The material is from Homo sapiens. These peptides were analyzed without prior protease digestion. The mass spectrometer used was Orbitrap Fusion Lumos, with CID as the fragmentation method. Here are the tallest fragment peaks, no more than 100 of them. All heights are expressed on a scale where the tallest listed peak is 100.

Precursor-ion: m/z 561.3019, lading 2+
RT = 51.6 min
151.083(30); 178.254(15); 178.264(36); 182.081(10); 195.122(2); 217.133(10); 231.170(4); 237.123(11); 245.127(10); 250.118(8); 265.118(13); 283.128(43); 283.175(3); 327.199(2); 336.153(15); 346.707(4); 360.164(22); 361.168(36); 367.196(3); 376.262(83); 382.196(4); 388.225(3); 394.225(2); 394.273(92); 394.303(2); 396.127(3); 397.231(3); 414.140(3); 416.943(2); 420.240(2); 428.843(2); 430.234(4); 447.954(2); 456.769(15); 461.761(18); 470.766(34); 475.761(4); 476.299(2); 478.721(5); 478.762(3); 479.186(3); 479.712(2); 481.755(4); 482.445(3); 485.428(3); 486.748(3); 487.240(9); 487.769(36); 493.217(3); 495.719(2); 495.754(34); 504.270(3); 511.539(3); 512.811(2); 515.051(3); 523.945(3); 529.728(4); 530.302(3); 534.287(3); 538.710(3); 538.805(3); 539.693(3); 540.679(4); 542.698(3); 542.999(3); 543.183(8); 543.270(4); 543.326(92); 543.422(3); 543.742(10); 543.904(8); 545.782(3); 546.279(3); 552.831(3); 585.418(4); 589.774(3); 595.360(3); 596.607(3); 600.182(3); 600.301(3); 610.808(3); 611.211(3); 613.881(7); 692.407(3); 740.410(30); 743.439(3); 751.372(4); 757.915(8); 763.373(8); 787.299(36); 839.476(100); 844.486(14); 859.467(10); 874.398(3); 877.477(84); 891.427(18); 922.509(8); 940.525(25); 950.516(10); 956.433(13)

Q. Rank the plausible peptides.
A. FPPREIVTY 0.99

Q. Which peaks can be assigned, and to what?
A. 839.476 (b7) | 877.477 (y7) | 283.128 (y2) | 487.769 (y8++) | 470.766 (b8++) | 740.410 (b6) | 940.525 (b8) | 461.761 (b8-H2O++) | 265.118 (y2-H2O) | 217.133 (a2) | 182.081 (y1) | 859.467 (y7-H2O) | 245.127 (b2) | 922.509 (b8-H2O) | 382.196 (y3) | 430.234 (y7-H2O++) | 692.407 (int PPREIV) | 595.360 (int PREIV) | 478.762 (y8-H2O++) | 420.240 (b7++)